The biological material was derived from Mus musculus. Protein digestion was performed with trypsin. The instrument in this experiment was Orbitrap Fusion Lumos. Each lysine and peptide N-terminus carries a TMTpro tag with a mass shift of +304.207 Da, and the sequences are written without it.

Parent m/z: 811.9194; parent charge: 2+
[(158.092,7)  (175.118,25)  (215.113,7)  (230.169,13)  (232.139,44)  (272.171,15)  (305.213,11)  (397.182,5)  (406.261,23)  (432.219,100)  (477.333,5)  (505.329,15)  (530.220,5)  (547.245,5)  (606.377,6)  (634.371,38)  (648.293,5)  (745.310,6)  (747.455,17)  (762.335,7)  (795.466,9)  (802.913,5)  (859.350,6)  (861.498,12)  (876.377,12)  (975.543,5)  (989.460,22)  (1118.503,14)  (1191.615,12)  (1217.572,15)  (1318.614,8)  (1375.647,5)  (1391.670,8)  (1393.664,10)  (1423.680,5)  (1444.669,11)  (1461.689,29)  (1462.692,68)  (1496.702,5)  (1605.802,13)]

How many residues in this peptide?
12 residues.

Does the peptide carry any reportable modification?
No, none to report.

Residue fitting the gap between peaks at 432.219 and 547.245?
The gap equals 115.026 and corresponds to aspartate (D), which has a residue mass of 115.027.

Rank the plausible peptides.
TVEINNTDAEGR [99%]

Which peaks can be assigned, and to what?
432.219 y4; 232.139 y2; 634.371 b3; 175.118 y1; 406.261 b1; 989.460 y9; 747.455 b4; 1217.572 y11; 505.329 b2; 1118.503 y10; 876.377 y8; 1191.615 b8; 861.498 b5; 305.213 intact tag; 215.113 y2-NH3; 762.335 y7; 158.092 y1-NH3; 606.377 a3; 745.310 y7-NH3; 859.350 y8-NH3; 975.543 b6; 802.913 prec-H2O^2; 547.245 y5; 648.293 y6; 530.220 y5-NH3; 477.333 a2

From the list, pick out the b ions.
b1, b2, b3, b4, b5, b6 and b8.

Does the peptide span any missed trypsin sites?
None present.

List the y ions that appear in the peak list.
y1, y2, y4, y5, y6, y7, y8, y9, y10 and y11.

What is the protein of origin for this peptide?
Probable aminopeptidase NPEPL1 (Npepl1, Q6NSR8), residues 335 to 346.